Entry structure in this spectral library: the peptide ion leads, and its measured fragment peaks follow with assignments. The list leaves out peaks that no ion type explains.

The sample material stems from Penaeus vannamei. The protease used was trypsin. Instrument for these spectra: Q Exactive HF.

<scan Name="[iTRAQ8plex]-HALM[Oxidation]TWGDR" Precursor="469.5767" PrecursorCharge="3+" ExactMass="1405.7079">
<mzs>221.637 110.071 257.156 175.119 442.269 717.327 634.292 347.166 513.305 533.246 313.697 830.413 159.090</mzs>
<intensities>100 79 51 49 27 26 26 16 15 15 12 11 10</intensities>
<label>"b1^2" "Imm-H" "b2^2" "y1" "b1" "y6-64" "y5" "y3" "b2" "y4" "b3^2" "y7-64" "Imm-W"</label>
</scan>
Match probability: 0.99

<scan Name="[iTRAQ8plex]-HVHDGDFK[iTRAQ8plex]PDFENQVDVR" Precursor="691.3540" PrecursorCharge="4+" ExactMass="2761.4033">
<mzs>110.072 274.187 305.208 442.266 616.347 175.119 541.333 1218.577 483.237 397.211 515.613 1006.495 221.637</mzs>
<intensities>100 78 67 39 35 34 23 19 16 15 13 12 12</intensities>
<label>"Imm-H" "y2" "tag ion" "b1" "y5" "y1" "b2" "y10" "b6^2" "b4^2" "b8^3" "y8" "b1^2"</label>
</scan>
Match probability: 0.99